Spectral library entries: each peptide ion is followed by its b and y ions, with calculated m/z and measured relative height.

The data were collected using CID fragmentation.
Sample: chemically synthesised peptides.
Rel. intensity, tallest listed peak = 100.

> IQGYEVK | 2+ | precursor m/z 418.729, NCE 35
147.113 2 y1
242.150 31 b2
246.181 16 y2
299.171 1 b3
362.187 6 y6(2+)
538.287 2 y4
591.277 9 b5
595.309 100 y5
690.346 2 b6
723.367 13 y6

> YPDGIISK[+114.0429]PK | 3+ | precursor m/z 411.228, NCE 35
147.113 3 y1
243.655 6 y3(2+)
244.166 70 y2
261.123 4 b2
287.171 31 y4(2+)
343.713 32 y5(2+)
376.150 1 b3
400.255 3 y6(2+)
433.172 4 b4
486.303 30 y3
494.759 13 b8(2+)
534.806 9 y9(2+)
546.256 93 b5
573.336 100 y4
659.340 36 b6
686.420 6 y5
746.372 2 b7

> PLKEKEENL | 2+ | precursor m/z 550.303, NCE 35
211.144 22 b2
246.145 8 y2
339.239 12 b3
375.187 2 y3
427.735 14 b7(2+)
445.235 43 y7(2+)
468.282 25 b4
484.756 71 b8(2+)
501.777 33 y8(2+)
504.230 4 y4
596.377 14 b5
632.325 20 y5
725.419 8 b6
761.368 49 y6
854.462 27 b7
889.463 100 y7
968.505 12 b8
1002.547 10 y8

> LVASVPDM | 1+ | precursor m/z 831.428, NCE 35
265.085 1 y2
284.197 4 b3
362.138 54 y3
371.229 15 b4
461.206 6 y4
470.297 100 b5
548.238 5 y5
567.350 1 b6
619.276 7 y6
682.377 12 b7
718.344 2 y7

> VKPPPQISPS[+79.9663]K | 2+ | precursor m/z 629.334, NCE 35
228.171 19 b2
370.173 1 y6(2+)
411.164 4 y3
418.699 2 y7(2+)
467.226 100 y8(2+)
498.196 4 y4
515.752 56 y9(2+)
579.800 24 y10(2+)
611.280 40 y5
647.388 1 b6
739.339 2 y6
760.472 2 b7
836.391 2 y7
847.504 3 b8
933.444 16 y8
1030.497 68 y9

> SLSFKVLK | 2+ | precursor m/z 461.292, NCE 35
147.113 4 y1
201.123 19 b2
260.197 3 y2
288.155 4 b3
359.265 5 y3
361.234 44 y6(2+)
417.776 13 y7(2+)
435.224 3 b4
487.360 6 y4
563.319 2 b5
634.429 17 y5
662.387 6 b6
721.461 100 y6
775.471 14 b7